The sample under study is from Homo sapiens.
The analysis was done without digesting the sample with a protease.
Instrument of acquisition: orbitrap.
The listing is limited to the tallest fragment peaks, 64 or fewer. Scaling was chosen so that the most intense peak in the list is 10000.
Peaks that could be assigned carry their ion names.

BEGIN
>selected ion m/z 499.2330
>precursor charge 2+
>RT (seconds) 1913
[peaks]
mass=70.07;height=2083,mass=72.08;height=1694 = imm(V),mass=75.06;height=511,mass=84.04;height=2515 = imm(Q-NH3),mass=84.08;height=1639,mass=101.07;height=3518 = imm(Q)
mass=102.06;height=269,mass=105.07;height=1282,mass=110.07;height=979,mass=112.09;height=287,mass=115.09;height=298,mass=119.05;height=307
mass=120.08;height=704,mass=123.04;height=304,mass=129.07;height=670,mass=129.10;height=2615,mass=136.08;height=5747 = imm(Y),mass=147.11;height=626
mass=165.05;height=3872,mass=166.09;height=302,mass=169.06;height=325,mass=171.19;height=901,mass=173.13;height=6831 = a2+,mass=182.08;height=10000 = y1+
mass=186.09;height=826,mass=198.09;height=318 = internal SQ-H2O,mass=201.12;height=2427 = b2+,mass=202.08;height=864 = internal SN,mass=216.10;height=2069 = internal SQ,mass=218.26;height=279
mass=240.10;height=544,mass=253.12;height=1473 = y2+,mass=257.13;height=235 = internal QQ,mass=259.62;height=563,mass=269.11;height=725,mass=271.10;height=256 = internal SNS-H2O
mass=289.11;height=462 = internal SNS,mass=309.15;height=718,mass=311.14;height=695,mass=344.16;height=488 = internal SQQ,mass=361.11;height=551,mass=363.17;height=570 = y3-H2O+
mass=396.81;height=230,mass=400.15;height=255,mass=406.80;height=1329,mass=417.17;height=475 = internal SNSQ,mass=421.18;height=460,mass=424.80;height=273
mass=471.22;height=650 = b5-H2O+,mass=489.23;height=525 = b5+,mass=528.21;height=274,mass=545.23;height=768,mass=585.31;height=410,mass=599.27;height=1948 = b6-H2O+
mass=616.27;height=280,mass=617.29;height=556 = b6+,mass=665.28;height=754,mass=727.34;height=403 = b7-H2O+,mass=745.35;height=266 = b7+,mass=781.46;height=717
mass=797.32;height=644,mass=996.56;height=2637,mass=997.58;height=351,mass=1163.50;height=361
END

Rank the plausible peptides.
TVSNSQQAY
Certainty: 0.99

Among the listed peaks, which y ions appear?
y1 and y2.

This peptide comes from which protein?
14-3-3 protein beta/alpha (YWHAB, P31946), residues 143 to 151.

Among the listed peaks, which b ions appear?
b2, b5, b6 and b7.